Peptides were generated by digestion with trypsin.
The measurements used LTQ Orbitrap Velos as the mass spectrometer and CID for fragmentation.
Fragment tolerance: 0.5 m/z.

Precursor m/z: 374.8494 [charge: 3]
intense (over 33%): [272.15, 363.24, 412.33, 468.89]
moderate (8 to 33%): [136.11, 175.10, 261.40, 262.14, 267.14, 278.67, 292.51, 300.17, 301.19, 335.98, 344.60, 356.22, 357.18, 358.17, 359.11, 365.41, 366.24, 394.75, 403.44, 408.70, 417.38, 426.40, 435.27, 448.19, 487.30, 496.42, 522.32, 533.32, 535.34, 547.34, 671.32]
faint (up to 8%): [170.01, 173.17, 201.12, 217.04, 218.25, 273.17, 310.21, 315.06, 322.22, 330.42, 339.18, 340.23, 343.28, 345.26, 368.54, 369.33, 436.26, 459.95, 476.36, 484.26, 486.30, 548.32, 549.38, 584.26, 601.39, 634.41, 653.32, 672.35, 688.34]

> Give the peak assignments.
175.10  y1 +R
272.15  y2 +P
435.27  y3 +Y
522.32  y4 +S
468.89  y7(2+) +REE
343.28  b2 +WR
601.39  b4 +EE
301.19  b4(2+)
688.34  b5 +S
344.60  b5(2+)
426.40  b6(2+) +Y
136.11  imm Y
436.26  y3 M+1

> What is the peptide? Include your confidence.
WREESYPR
Probability: 99%
Competing matches: -

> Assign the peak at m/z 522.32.
The annotation at m/z 522.32 is y4, which stands for the last 4 residues (SYPR), charge 1+.

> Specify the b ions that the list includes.
b2, b4, b5 and b6.

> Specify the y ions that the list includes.
y1, y2, y3, y4 and y7.